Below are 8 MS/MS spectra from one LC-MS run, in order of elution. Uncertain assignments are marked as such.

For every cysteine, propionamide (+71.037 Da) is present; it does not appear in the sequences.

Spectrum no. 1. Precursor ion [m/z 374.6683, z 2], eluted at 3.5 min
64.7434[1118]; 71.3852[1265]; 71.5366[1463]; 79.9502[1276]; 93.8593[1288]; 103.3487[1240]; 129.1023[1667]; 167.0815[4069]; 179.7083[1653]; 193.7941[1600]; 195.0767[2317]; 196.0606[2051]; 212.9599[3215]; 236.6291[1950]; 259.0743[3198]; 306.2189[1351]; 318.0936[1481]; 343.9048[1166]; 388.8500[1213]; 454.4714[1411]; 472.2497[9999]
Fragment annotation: none
Top candidate: not identified

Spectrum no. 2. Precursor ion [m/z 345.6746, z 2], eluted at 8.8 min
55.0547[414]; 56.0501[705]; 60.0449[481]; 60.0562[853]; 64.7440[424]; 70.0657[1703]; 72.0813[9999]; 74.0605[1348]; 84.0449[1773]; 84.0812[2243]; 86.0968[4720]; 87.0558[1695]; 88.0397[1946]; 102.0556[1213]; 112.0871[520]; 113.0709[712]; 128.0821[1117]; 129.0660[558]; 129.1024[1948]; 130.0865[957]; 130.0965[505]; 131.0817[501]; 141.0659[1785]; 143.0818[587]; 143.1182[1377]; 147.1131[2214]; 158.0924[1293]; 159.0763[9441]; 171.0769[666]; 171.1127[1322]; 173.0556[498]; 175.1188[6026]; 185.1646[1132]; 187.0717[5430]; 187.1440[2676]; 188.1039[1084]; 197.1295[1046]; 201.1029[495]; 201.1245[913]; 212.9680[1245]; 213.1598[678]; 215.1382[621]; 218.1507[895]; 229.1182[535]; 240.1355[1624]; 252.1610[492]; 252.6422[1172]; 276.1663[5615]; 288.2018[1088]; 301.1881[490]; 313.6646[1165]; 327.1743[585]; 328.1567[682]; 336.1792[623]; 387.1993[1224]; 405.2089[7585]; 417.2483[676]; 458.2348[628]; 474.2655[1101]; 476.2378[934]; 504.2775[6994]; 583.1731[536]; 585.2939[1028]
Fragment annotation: none
Top candidate: unknown

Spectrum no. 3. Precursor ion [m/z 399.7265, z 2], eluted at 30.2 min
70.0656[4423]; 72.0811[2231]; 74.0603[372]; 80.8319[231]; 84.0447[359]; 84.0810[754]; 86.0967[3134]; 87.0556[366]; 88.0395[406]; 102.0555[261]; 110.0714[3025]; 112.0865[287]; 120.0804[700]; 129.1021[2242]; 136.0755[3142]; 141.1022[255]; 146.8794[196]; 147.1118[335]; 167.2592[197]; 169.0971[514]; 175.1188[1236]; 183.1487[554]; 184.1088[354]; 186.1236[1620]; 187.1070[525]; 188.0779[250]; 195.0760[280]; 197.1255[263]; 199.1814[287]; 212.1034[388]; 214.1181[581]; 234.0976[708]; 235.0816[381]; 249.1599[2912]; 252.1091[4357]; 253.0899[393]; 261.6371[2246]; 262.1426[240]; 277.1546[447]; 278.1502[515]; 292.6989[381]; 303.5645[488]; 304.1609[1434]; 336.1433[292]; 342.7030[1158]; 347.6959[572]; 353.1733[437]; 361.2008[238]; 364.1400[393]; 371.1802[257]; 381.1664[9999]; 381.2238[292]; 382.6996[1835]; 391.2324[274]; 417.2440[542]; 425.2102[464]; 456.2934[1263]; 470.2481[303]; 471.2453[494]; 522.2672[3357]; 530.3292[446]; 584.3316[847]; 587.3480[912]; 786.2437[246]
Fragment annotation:
175.1188: y1
304.1609: y2
417.2440: y3
530.3292: y4
587.3480: y5
342.7030: y6^2+
212.1034: b2
195.0760: b2-NH3
87.0556: a1
184.1088: a2
70.0656: imm P
84.0447: imm E-H2O
86.0967: imm L/I
102.0555: imm E
112.0865: imm R-NH3
Top candidate: NPGLLER, high
Calculated mass: 797.4396 Da
Share of listed intensity explained: 23%
Protein's organism: Bos taurus
Residues whose order the peaks leave open: none

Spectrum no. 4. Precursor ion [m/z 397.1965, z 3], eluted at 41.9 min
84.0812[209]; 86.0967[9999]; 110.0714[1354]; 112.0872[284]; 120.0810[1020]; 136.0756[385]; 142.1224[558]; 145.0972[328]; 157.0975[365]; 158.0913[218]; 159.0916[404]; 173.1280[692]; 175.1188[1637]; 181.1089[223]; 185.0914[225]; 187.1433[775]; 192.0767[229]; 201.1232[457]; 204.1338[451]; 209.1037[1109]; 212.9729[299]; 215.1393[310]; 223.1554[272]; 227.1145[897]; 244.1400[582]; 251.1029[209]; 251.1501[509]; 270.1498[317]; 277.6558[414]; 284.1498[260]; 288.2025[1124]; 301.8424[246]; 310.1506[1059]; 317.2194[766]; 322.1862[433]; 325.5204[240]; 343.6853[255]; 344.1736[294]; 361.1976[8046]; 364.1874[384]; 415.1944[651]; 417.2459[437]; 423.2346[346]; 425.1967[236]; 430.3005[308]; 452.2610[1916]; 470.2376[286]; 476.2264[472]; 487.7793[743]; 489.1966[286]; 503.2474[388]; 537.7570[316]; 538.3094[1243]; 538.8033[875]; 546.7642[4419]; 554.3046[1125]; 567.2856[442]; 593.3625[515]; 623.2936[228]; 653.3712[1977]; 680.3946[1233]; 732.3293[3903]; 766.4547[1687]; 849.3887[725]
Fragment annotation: none
Top candidate: unassigned
Some peaks fit a peptide that may have been co-isolated: ITAHLVHELR [z=3] - y1 175.1188, b2 215.1393, y2 288.2025, y3 417.2459, b4 423.2346, y4 554.3046, y5 653.3712, y6 766.4547

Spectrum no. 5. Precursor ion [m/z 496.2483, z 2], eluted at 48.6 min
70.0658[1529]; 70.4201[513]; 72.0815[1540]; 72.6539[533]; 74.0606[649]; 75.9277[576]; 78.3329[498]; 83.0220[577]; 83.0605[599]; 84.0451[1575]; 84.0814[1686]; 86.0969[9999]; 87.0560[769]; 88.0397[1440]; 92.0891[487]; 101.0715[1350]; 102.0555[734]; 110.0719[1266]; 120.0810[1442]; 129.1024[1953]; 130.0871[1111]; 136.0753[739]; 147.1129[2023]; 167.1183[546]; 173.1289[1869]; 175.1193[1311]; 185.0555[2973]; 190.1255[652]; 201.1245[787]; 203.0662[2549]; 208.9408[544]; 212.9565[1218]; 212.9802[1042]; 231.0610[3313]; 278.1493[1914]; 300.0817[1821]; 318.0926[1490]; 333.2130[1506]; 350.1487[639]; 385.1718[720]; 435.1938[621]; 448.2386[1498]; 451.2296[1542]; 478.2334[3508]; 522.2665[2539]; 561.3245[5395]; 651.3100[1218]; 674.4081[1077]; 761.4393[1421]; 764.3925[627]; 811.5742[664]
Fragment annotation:
147.1129: y1
333.2130: y3
448.2386: y4
561.3245: y5
674.4081: y6
761.4393: y7
231.0610: b2
318.0926: b3
129.1024: y1-H2O
130.0871: y1-NH3
300.0817: b3-H2O
88.0397: a1
203.0662: a2
173.1289: internal SI-CO
201.1245: internal SI
72.0815: imm V
84.0814: imm K-NH3
86.0969: imm L/I
Top candidate: DDSIIDSVK, high
Calculated mass: 990.4870 Da
Share of listed intensity explained: 54%
Protein's organism: Bos taurus
Residues whose order the peaks leave open: S7-V8

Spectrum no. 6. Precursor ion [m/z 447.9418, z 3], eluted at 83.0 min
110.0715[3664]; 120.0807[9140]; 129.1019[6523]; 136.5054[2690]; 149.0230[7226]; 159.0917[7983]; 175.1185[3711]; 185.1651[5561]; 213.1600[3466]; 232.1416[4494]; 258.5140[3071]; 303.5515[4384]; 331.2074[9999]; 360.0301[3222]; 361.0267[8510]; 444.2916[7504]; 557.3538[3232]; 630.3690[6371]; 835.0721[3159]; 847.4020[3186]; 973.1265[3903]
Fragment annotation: none
Top candidate: no peptide assigned

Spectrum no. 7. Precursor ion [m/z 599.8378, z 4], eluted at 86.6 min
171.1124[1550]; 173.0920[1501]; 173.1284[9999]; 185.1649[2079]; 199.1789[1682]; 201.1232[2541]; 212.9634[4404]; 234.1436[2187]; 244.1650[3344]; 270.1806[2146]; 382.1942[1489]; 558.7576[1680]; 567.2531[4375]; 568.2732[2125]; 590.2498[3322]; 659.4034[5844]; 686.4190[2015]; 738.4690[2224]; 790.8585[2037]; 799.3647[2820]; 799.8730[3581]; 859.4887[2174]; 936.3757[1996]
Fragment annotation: none
Top candidate: unknown

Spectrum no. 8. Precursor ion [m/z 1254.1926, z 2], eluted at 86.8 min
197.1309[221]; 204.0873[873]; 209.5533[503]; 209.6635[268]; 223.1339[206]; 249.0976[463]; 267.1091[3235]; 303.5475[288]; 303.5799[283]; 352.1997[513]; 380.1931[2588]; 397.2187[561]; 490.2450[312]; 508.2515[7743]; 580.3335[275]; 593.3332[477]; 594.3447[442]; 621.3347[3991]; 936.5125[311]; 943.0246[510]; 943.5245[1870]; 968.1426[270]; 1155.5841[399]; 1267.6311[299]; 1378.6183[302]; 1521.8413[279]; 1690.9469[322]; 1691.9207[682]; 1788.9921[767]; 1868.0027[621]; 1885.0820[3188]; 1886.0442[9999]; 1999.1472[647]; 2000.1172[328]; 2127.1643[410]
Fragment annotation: none
Top candidate: not identified

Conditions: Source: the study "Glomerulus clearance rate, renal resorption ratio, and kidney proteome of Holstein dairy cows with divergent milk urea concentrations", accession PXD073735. The sample is from Bos taurus. Recorded for this sample: strain: German Holstein; material: kidney cortex and medulla; medium: total mixed ration, 15% crude protein. Digest: trypsin. Instrument of acquisition: Q Exactive HF.